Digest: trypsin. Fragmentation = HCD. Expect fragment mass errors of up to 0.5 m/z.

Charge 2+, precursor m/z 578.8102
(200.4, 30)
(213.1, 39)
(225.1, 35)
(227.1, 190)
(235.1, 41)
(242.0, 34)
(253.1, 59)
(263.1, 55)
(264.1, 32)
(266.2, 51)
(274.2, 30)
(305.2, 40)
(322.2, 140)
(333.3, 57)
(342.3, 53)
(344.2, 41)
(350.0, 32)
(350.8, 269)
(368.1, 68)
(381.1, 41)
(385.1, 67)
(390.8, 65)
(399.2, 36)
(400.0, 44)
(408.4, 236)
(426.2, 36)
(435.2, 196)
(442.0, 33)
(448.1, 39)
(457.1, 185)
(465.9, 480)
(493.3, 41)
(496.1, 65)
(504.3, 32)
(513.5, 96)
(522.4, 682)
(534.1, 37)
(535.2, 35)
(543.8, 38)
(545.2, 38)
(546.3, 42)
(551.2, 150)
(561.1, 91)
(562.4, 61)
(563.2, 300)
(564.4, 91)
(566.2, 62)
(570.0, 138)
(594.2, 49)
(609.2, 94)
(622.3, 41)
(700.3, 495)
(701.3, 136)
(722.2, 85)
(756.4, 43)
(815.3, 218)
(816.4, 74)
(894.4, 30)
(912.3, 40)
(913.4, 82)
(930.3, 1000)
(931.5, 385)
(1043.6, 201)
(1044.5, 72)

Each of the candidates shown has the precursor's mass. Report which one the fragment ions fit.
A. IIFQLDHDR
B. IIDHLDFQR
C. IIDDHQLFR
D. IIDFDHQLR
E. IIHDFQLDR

C, which is IIDDHQLFR. Number of matched b and y ions: 5 for A, 8 for B, 16 for C, 9 for D and 6 for E.

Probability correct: 0.99
Peak labels: b2 = 227.1; y2-NH3 = 305.2; y2 = 322.2; y5++ = 350.8; y6++ = 408.4; y3 = 435.2; b4 = 457.1; y7++ = 465.9; y8++ = 522.4; y4-H2O = 545.2; y4-NH3 = 546.3; y4 = 563.2; y4 isotope = 564.4; a5 = 566.2; p-H2O++ = 570.0; b5 = 594.2; y5 = 700.3; y5 isotope = 701.3; b6 = 722.2; y6 = 815.3; y6 isotope = 816.4; y7-H2O = 912.3; y7-NH3 = 913.4; y7 = 930.3; y7 isotope = 931.5; y8 = 1043.6; y8 isotope = 1044.5